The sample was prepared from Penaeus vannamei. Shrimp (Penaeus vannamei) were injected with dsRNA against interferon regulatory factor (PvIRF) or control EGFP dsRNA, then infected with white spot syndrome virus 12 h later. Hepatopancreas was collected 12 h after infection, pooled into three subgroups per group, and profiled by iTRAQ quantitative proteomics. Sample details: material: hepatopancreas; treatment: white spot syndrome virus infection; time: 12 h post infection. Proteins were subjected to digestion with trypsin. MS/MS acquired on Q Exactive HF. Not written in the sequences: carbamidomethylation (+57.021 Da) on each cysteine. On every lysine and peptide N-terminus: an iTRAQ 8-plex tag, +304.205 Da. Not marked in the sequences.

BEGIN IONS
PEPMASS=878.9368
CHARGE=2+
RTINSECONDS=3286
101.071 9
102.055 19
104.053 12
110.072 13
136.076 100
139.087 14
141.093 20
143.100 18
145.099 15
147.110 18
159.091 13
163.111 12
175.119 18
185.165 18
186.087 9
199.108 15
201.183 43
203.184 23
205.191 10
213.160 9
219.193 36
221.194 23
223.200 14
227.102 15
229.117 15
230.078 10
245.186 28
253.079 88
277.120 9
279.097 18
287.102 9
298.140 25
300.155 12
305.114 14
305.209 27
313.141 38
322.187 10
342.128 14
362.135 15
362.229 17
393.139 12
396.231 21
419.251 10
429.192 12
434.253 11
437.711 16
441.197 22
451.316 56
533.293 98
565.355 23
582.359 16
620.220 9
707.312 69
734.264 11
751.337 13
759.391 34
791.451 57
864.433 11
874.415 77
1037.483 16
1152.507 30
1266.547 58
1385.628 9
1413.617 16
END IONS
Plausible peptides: {"GGNPEDYDNFVIL": "99%"}
Monoisotopic mass: 1755.8622 Da | Precursor mass error: -1.8 ppm | Matched intensity: 38% | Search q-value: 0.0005 | Measured neutral mass: 1755.859 Da | Residues whose order the peaks leave open: P4-E5
Ions assigned:
245.19: y2
362.23: b1
419.25: b2
533.29: b3
759.39: b5
874.42: b6
1037.48: b7
1152.51: b8
1266.55: b9
1413.62: b10
1385.63: a10
342.13: int(PED)
393.14: int(YDN)
620.22: int(PEDYD)
734.26: int(PEDYDN)
102.06: imm(E)
136.08: imm(Y)
305.21: intact tag